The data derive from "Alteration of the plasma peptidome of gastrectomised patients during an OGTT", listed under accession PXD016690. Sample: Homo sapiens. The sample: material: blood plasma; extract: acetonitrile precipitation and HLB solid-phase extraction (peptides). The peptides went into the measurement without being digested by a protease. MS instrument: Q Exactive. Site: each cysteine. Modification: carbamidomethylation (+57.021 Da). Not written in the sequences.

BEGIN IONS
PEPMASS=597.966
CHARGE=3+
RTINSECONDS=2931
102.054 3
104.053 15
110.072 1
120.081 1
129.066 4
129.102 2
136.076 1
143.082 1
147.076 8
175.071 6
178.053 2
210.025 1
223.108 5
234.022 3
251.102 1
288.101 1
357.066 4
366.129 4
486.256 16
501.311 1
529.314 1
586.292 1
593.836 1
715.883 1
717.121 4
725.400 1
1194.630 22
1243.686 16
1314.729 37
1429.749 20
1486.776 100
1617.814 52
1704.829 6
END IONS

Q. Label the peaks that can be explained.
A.
m/z 529.314: y9^2
m/z 593.836: y10^2 +E
m/z 1243.686: y11 +G
m/z 1314.729: y12 +A
m/z 1429.749: y13 +D
m/z 1486.776: y14 +G
m/z 1617.814: y15 +M
m/z 1704.829: y16 +S
m/z 175.071: b2 +SS
m/z 288.101: b3-H2O
m/z 147.076: a2
m/z 129.066: internal AG
m/z 102.054: immonium E
m/z 104.053: immonium M

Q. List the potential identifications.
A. SSMGDAGEMVRQARILA
Confidence in the match: 0.99
Not ruled out: -

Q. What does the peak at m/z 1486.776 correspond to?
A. The peak at m/z 1486.776 belongs to y14, i.e. the last 14 residues (GDAGEMVRQARILA), charge 1+.

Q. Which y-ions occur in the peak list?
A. y9, y10, y11, y12, y13, y14, y15 and y16.

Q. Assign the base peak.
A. The ion y14 accounts for m/z 1486.776: the last 14 residues (GDAGEMVRQARILA), charge 1+.